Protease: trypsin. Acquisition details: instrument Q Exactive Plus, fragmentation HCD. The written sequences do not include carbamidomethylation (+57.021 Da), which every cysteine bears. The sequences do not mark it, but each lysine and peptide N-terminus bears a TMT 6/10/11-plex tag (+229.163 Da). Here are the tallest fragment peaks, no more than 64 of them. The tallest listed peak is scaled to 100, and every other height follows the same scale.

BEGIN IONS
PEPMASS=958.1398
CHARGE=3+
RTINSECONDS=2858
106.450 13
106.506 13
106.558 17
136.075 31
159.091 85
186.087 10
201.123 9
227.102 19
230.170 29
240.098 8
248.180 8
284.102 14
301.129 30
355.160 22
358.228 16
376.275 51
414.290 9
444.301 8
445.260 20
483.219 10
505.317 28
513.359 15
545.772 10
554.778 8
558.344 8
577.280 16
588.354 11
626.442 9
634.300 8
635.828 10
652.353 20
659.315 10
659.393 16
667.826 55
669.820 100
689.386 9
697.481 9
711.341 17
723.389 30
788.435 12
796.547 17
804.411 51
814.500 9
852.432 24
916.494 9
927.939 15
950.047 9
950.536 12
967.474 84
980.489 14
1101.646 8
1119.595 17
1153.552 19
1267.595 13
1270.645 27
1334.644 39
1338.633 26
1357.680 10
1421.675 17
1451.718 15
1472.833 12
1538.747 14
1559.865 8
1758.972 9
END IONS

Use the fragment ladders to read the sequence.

Neutral precursor mass: 2871.398 Da, from m/z 958.1398 at charge 3+.

y series read C-terminus first; origin at water plus a proton (19.018):
y1 376.275: +357.257 = K(+229.16)
y2 505.317: +129.042 = E
y3 652.353: +147.036 = M(+15.99)
y4 723.389: +71.036 = A
y5 852.432: +129.043 = E
y6 980.489: +128.057 = Q
y ion 1334.644: +354.155 = residues not identified by this step
y ion 1421.675: +87.031 = S
MH+ exceeds the last y ion by 1450.73, corresponding to residues not identified by this step

b series, read from the N-terminus, starting from a proton (1.007):
b2 444.301: +443.294 = a gap, perhaps L/I + T, after taking off the terminal +229.16
b3 558.344: +114.043 = N
b4 689.386: +131.042 = M
b5 804.411: +115.025 = D
b6 967.474: +163.063 = Y
b7 1153.552: +186.078 = W
b8 1267.595: +114.043 = N
b9 1338.633: +71.038 = A
b10 1451.718: +113.085 = L/I
b11 1538.747: +87.029 = S

These steps get as far as <gap 443.294>NMDYWNALS<gap 354.155>QEAM(ox)EK, leaving the gaps open. Read L as L or I.

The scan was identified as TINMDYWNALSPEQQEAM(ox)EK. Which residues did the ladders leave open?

443.294 Da is (tmt)-TI, whose residues add up to 443.295.
354.155 Da is PEQ, whose residues add up to 354.154.
Peptide mass: 2871.382 Da (calculated).

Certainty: 99%
Fragment assignments: imm Y at 136.075, imm W at 159.091, internal-NA at 186.087, internal-LS at 201.123, internal-PE at 227.102, tag ion at 230.170, internal-WN at 301.129, internal-PEQ at 355.160, y1 at 376.275, b2 at 444.301, internal-PEQQ at 483.219, y2 at 505.317, y7-H2O²⁺ at 545.772, y7²⁺ at 554.778, b3 at 558.344, y3-CH4SO at 588.354, y9-CH4SO²⁺ at 635.828, y3 at 652.353, y9-NH3²⁺ at 659.315, y4-CH4SO at 659.393, y9²⁺ at 667.826, b4 at 689.386, y10²⁺ at 711.341, y4 at 723.389, y5-CH4SO at 788.435, b5 at 804.411, y5 at 852.432, y6-CH4SO at 916.494, b6 at 967.474, y6 at 980.489, b7 at 1153.552, b8 at 1267.595, y9-CH4SO at 1270.645, y9 at 1334.644, b9 at 1338.633, y10-CH4SO at 1357.680, y10 at 1421.675, b10 at 1451.718, b11 at 1538.747